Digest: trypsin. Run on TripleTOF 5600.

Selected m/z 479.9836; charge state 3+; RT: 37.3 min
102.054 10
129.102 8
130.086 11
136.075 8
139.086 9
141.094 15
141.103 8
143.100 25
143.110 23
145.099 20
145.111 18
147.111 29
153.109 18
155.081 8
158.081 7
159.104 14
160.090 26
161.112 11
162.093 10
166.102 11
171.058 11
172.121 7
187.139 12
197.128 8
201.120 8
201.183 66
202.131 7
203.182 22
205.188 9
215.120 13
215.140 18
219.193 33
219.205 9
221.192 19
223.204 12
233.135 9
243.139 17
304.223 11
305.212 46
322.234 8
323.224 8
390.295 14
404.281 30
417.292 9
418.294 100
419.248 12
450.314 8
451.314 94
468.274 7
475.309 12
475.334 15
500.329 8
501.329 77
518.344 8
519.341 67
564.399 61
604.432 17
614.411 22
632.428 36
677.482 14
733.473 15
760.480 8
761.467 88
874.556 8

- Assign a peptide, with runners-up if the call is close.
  {"[iTRAQ8plex]-ITIEILK[iTRAQ8plex]": 0.85, "[iTRAQ8plex]-ITLELLK[iTRAQ8plex]": 0.10}

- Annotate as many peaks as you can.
  418.29 [b1], 451.31 [y1], 761.47 [b4], 501.33 [b2-H2O], 519.34 [b2], 564.40 [y2], 305.21 [cleaved tag], 632.43 [b3], 614.41 [b3-H2O], 604.43 [a3], 733.47 [a4], 390.30 [a1], 677.48 [y3], 102.05 [imm. E], 874.56 [b5]

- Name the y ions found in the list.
  y1, y2 and y3.

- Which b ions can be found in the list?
  b1, b2, b3, b4 and b5.